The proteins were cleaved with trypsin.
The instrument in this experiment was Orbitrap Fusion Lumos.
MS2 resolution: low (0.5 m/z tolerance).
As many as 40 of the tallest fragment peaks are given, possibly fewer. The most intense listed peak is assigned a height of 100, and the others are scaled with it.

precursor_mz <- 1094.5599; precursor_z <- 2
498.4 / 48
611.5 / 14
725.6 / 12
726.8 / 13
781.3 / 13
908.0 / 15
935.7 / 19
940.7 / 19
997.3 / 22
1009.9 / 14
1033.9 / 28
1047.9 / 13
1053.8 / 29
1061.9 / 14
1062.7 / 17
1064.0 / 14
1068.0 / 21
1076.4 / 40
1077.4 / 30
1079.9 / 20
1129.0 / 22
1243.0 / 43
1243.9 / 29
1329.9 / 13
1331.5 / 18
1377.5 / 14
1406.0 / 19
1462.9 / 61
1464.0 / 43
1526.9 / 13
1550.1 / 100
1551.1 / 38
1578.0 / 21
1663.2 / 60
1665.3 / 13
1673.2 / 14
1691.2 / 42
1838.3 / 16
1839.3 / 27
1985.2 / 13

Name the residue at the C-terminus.
Lysine, K.

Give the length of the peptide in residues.
21 amino acid residues.

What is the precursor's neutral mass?
2187.105 Da, obtained as 2 × (m/z − 1.00728).

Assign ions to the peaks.
y4+ at 498.4, y5+ +I at 611.5, y10+ at 1243.0, y11+ +Y at 1406.0, y12+ +G at 1462.9, y13+ +S at 1550.1, y14+ +L at 1663.2, y19++ at 1009.9, b9+ at 726.8, b12+ +GYD at 1061.9, b16+ at 1578.0, b17+ +I at 1691.2, b18+ +F at 1838.3, b19+ +F at 1985.2, b17-H2O+ at 1673.2, a12+ at 1033.9, y10+ iso1 at 1243.9, y12+ iso1 at 1464.0, y13+ iso1 at 1551.1

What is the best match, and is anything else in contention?
AVAGAGVLSGYDQM[Oxidation]QLIFFGK
ID confidence: very strong
Other contenders: none close

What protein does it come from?
ADP/ATP translocase (SELMODRAFT_230650, D8R367), residues 271 to 291.

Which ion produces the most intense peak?
The peak at m/z 1550.1 is y13+: the last 13 residues (SGYDQMQLIFFGK), charge 1+.

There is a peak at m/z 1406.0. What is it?
m/z 1406.0 is identified as y11+, representing the last 11 residues (YDQMQLIFFGK), charge 1+.

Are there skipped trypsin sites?
No missed sites.